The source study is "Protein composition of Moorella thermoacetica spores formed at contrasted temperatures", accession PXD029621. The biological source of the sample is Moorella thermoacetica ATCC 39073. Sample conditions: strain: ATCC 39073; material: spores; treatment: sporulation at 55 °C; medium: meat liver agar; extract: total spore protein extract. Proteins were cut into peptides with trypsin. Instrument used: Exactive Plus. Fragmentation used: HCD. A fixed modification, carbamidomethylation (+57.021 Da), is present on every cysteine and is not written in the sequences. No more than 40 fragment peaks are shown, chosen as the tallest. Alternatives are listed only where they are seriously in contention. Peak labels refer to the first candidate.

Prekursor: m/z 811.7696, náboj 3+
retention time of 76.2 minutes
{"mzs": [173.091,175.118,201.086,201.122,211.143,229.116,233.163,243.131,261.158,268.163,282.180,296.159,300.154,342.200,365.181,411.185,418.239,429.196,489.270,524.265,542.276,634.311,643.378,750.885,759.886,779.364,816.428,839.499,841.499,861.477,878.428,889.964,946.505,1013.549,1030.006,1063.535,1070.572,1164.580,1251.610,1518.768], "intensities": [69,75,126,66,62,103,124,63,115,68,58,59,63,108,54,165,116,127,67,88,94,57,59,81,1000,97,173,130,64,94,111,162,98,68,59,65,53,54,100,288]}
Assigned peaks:
y15^2	759.89
y15	1518.77
y16^2	816.43
b4-H2O	411.19
y17^2	889.96
b4	429.20
b2	201.09
int(IF-CO)	233.16
y4	418.24
int(IF)	261.16
int(LDL)	342.20
int(LD)	229.12
y12	1251.61
y18^2	946.51
b5	542.28
y8	861.48
b5-H2O	524.27
y15-H2O^2	750.89
y1	175.12
a2	173.09
int(LPG)	268.16
int(DLIF)	489.27
int(LS)	201.12
y10	1063.54
int(ALD)	300.15
int(LP)	211.14
b3-H2O	296.16
y6	634.31
y11	1164.58
Candidate sequences: {"EALDLIFLPGLSTSDKVTDVSGR": "99%"}
Modifications: none
Calculated mass: 2432.2799 Da
Precursor error: +2.9 ppm
Intensity explained: 83%
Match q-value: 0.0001
Neutral mass: 2432.287 Da